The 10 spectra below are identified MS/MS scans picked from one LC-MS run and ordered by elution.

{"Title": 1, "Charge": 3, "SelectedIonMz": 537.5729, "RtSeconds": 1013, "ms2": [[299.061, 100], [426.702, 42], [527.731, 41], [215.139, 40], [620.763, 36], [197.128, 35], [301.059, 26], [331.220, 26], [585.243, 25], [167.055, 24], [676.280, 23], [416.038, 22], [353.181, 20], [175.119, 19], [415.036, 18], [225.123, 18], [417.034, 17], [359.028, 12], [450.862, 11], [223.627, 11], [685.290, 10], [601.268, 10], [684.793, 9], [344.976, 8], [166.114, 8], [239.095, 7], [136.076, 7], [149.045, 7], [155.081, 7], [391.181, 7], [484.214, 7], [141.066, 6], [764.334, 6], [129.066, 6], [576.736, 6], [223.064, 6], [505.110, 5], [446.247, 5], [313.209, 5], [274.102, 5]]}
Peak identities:
136.076 Y immonium
166.114 y2²⁺
175.119 y1
215.139 a2
223.627 y3²⁺
225.123 b2-H2O
274.102 ADS internal
313.209 y2-H2O
331.220 y2
353.181 b3-H2O
391.181 y6²⁺
426.702 y7²⁺
446.247 y3
484.214 y8²⁺
527.731 y9²⁺
576.736 y10-NH3²⁺
585.243 y10²⁺
601.268 y5-NH3
620.763 y11²⁺
676.280 y12-NH3²⁺
684.793 y12²⁺
685.290 y12²⁺ iso1
764.334 y6-NH3
Matches:
- ELQADSDAYGDDRR [secure]
Modified residues: none
Chemical formula: C64H99N21O28
Theoretical neutral mass: 1609.6968 Da
Bonds covered: 10 of 13

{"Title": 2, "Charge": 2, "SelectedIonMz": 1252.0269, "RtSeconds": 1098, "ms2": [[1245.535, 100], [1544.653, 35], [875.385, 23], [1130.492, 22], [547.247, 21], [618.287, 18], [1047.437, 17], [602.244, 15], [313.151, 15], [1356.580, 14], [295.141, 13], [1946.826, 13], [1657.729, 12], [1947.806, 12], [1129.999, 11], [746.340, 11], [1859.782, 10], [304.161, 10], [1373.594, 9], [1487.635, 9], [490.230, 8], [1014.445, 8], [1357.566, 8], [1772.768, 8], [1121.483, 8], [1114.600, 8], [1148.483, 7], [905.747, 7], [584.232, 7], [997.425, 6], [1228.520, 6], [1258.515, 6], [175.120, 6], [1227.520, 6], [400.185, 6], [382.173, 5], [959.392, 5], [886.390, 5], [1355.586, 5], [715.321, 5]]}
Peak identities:
175.120 y1
295.141 PSQ-H2O internal
304.161 y2
313.151 PSQ internal
400.185 PSQS internal
490.230 y4
547.247 y5
602.244 PSQSSD internal
618.287 y6
746.340 y7
875.385 y8
959.392 b9
1047.437 y10
1121.483 y22-NH3²⁺
1129.999 y22²⁺
1130.492 y11-H2O
1148.483 y11
1227.520 y12-H2O
1228.520 y12-NH3
1245.535 y12
1258.515 b12
1355.586 b13
1356.580 y13-NH3
1373.594 y13
1487.635 y14
1544.653 y15
1657.729 y16
1772.768 y17
1859.782 y18
1946.826 y19
Matches:
- DEPSQSSDLGNQPTGDEQAGGEER [secure]
Modified residues: none
Chemical formula: C97H151N31O47
Theoretical neutral mass: 2502.0379 Da
Bonds covered: 18 of 23

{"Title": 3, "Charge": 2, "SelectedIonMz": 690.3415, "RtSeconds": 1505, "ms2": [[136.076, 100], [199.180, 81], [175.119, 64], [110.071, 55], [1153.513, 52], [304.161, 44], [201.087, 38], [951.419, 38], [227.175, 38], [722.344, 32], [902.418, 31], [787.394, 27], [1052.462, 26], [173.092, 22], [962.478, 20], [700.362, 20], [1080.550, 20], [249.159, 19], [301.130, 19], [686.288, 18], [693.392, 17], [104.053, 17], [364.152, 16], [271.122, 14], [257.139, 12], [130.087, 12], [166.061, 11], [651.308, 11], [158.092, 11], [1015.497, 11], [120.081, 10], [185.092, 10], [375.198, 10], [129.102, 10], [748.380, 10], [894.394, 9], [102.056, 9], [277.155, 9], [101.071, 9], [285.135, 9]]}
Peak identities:
102.056 E immonium
120.081 F immonium
158.092 y1-NH3
175.119 y1
199.180 a2
227.175 b2
304.161 y2
375.198 y3
651.308 y5
722.344 y6
894.394 y8
951.419 y9
1052.462 y10
1153.513 y11
Matches:
- LITTGGDAFEAER [secure]
Modified residues: none
Chemical formula: C59H94N16O22
Theoretical neutral mass: 1378.6729 Da
Bonds covered: 9 of 12
Further peaks fit a co-eluting peptide: AEYLDSPAIDER, charge 2, m/z 689.83; its peaks: b2 201.087, b3 364.152, y6 700.362, y7 787.394, y8 902.418, y9 1015.497

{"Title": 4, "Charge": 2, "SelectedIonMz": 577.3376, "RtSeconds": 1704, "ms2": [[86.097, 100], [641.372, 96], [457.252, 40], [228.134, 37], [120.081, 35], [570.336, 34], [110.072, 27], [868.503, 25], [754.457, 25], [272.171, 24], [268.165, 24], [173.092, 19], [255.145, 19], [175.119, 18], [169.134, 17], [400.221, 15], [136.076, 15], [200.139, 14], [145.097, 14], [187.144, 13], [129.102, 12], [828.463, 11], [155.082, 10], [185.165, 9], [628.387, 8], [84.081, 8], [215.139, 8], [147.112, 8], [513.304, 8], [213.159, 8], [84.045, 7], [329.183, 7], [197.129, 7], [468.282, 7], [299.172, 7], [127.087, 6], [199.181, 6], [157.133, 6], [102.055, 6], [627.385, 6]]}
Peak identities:
84.045 Q-NH3 immonium
86.097 L/I immonium
145.097 a2
155.082 b2-H2O
173.092 b2
175.119 y1
187.144 TL-CO internal
197.129 TL-H2O internal
200.139 LN-CO internal
215.139 TL internal
228.134 LN internal
255.145 y2-NH3
268.165 b3-H2O
272.171 y2
299.172 NIA internal
329.183 TLN internal
400.221 b4
457.252 y4
513.304 b5
570.336 y5
641.372 y6
868.503 y8
Matches:
- ATLNIALGQPR [secure]
Modified residues: none
Chemical formula: C50H88N16O15
Theoretical neutral mass: 1152.6615 Da
Bonds covered: 8 of 10

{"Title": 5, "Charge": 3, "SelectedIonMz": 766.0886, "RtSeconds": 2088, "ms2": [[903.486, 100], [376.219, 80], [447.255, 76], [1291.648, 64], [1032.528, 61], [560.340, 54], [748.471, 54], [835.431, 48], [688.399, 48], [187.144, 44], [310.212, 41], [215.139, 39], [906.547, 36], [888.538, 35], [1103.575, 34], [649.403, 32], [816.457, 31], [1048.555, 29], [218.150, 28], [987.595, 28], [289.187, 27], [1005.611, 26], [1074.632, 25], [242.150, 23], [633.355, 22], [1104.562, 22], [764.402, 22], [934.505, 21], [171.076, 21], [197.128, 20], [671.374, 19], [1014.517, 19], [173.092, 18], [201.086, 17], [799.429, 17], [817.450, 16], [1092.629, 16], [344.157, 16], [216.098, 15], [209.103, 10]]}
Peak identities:
173.092 TA internal
187.144 a2
197.128 b2-H2O
201.086 AE internal
209.103 AH internal
215.139 b2
216.098 SQ internal
218.150 y2
289.187 y3
310.212 b3-H2O
344.157 SQQ internal
376.219 y4
447.255 y5
560.340 y6
649.403 b6
671.374 y7-NH3
688.399 y7
748.471 b7
799.429 y8-NH3
816.457 y8
903.486 y9
906.547 b9
987.595 b10-H2O
1005.611 b10
1014.517 y10-H2O
1032.528 y10
1074.632 b11-H2O
1103.575 y11
1291.648 y13
Matches:
- ITLIAHVGTVSTAESQQLASAAK [secure]
Modified residues: none
Chemical formula: C99H170N28O34
Theoretical neutral mass: 2295.2434 Da
Bonds covered: 15 of 22
Further peaks fit a co-eluting peptide: IQGWNVAMGASGTIK, charge 2, m/z 766.90; its peaks: b2 242.150, y7 633.355, y8 764.402, y9 835.431, y10 934.505

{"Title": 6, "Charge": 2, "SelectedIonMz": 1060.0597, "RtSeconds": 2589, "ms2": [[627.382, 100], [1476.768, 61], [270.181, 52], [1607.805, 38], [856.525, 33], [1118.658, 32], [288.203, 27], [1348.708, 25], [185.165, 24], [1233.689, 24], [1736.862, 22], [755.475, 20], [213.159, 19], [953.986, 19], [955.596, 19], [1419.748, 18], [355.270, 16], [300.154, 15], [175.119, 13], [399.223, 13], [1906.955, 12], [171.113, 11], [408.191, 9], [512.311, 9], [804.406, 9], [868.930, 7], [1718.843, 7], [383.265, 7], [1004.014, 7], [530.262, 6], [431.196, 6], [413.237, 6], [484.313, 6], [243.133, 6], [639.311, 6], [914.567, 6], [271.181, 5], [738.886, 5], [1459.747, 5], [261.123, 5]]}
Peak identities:
171.113 GL internal
175.119 y1
185.165 a2
213.159 b2
243.133 LE internal
270.181 b3
288.203 y2
300.154 GLE internal
355.270 a4
383.265 b4
399.223 VGLE internal
431.196 GLEM internal
484.313 a5
512.311 b5
627.382 y5
738.886 y13²⁺
755.475 y6
804.406 y14²⁺
856.525 y7
868.930 y15²⁺
953.986 y17²⁺
955.596 y8
1118.658 y9
1233.689 y10
1348.708 y11
1419.748 y12
1459.747 y13-NH3
1476.768 y13
1607.805 y14
1718.843 y15-H2O
1736.862 y15
1906.955 y17
Matches:
- IVGLEMGADDYVTKPLELR [secure]
Modified residues: none
Chemical formula: C94H155N23O30S
Theoretical neutral mass: 2118.1031 Da
Bonds covered: 15 of 18

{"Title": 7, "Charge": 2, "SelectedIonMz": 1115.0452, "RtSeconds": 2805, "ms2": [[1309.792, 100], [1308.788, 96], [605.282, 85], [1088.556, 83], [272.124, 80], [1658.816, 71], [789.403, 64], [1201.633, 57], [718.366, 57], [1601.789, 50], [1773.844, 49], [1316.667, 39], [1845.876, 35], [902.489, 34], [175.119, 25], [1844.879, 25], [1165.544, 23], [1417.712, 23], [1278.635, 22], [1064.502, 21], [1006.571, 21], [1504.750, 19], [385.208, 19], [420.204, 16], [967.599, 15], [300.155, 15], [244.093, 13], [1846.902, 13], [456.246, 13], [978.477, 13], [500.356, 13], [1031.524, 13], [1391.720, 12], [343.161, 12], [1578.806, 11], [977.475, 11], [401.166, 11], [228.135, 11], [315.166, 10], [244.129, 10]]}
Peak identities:
175.119 y1
244.093 ADG internal
244.129 a3
272.124 b3
300.155 LAD internal
343.161 GPST internal
385.208 b4
401.166 PSTD internal
420.204 y3
456.246 b5
605.282 y5
718.366 y6
789.403 y7
902.489 y8
1031.524 y9
1088.556 y10
1201.633 y11
1316.667 y12
1417.712 y13
1504.750 y14
1601.789 y15
1658.816 y16
1773.844 y17
1844.879 y18
1845.876 y18 iso1
Matches:
- GDVLADGPSTDLGELALGQNMR [secure]
Modified residues: none
Chemical formula: C92H153N27O35S
Theoretical neutral mass: 2228.0743 Da
Bonds covered: 17 of 21

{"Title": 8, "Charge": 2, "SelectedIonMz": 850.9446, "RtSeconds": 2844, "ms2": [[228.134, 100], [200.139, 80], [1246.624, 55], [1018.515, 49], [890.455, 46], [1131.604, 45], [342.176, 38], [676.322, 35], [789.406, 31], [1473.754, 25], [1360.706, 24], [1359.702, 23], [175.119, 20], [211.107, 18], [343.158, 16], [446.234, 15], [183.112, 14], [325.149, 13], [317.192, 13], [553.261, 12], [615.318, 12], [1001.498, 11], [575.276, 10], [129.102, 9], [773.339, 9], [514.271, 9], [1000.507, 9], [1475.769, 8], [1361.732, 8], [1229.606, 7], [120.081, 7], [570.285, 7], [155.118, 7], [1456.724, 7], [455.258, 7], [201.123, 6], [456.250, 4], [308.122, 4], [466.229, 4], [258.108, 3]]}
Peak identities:
175.119 y1
200.139 a2
211.107 b2-NH3
228.134 b2
317.192 y3
325.149 b3-NH3
342.176 b3
343.158 NLD internal
446.234 y4
455.258 b4
553.261 b5-NH3
570.285 b5
575.276 y5
676.322 y6
789.406 y7
890.455 y8
1000.507 y9-H2O
1001.498 y9-NH3
1018.515 y9
1131.604 y10
1229.606 y11-NH3
1246.624 y11
1359.702 y12
1360.706 y12 iso1
1456.724 y13-NH3
1473.754 y13
Matches:
- NLNLDLQTLTEEAAR [secure]
Modified residues: none
Chemical formula: C71H121N21O27
Theoretical neutral mass: 1699.8741 Da
Bonds covered: 12 of 14
From protein: Glycine--tRNA ligase beta subunit (glyS, A0A2T9Q9G9)
Location: 495-509
Organism: Salmonella enterica

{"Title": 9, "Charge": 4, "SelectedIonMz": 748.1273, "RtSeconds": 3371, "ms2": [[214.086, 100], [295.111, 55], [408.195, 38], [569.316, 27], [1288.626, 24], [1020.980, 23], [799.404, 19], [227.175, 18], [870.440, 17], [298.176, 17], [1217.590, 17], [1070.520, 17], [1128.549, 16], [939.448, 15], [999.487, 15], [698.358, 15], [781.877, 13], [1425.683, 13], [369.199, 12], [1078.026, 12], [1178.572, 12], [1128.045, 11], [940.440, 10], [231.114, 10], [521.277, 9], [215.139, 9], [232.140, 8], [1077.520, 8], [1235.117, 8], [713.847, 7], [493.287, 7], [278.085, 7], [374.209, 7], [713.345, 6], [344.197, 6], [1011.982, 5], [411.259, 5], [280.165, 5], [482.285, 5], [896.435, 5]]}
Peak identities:
215.139 LT internal
227.175 LI internal
231.114 b2-CH4SO
232.140 y2
295.111 b2
344.197 b3-CH4SO
369.199 y3
374.209 M(+15.99)LI internal
408.195 b3
482.285 y4
493.287 a4
521.277 b4
569.316 y5
698.358 y6
713.345 y13²⁺
713.847 y13²⁺ iso1
781.877 y14²⁺
799.404 y7
870.440 y8
939.448 y17²⁺
999.487 y9
1011.982 y18-H2O²⁺
1020.980 y18²⁺
1070.520 y10
1077.520 y19²⁺
1078.026 y19²⁺ iso1
1128.045 y20²⁺
1128.549 y20²⁺ iso1
1178.572 y21²⁺
1217.590 y11
1235.117 y22²⁺
1288.626 y12
1425.683 y13
Matches:
- FM(+15.99)LILTTLYSLDHHAFAEATESLHGR [secure]
Modified residues: oxidation on M2
Chemical formula: C135H205N35O40S
Theoretical neutral mass: 2988.4804 Da
Bonds covered: 21 of 25

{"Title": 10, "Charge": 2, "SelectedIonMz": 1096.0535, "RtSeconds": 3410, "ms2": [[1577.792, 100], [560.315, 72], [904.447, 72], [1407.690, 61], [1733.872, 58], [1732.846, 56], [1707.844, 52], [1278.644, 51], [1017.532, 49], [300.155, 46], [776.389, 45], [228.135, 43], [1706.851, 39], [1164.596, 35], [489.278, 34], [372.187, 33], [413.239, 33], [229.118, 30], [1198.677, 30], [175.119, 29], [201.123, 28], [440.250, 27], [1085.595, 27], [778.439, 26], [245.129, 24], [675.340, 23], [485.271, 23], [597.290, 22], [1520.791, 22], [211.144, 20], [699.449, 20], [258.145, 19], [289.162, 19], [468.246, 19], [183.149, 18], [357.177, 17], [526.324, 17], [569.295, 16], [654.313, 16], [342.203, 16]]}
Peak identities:
175.119 y1
201.123 SI internal
228.135 LN internal
258.145 b3
289.162 y2
300.155 LEG internal
357.177 NLE internal
372.187 b4
413.239 LEGL internal
468.246 b5-NH3
485.271 b5
489.278 y4
560.315 y5
597.290 b6-NH3
654.313 b7-NH3
675.340 y6
776.389 y7
904.447 y8
1017.532 y9
1164.596 y10
1278.644 y11
1407.690 y12
1577.792 y14
Matches:
- SGLNLEGLENFIQTDASINR [secure]
Modified residues: none
Chemical formula: C93H151N27O34
Theoretical neutral mass: 2190.0917 Da
Bonds covered: 15 of 19

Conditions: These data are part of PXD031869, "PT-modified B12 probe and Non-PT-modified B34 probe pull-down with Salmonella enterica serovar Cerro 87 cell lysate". Origin (species): Salmonella enterica subsp. enterica serovar Cerro. The sample: strain: Cerro 87; material: cell lysate pull-down; medium: LB; treatment: PT-modified DNA probe B12 pull-down. The protein sample was treated with trypsin for digestion. For these measurements the instrument was Q Exactive.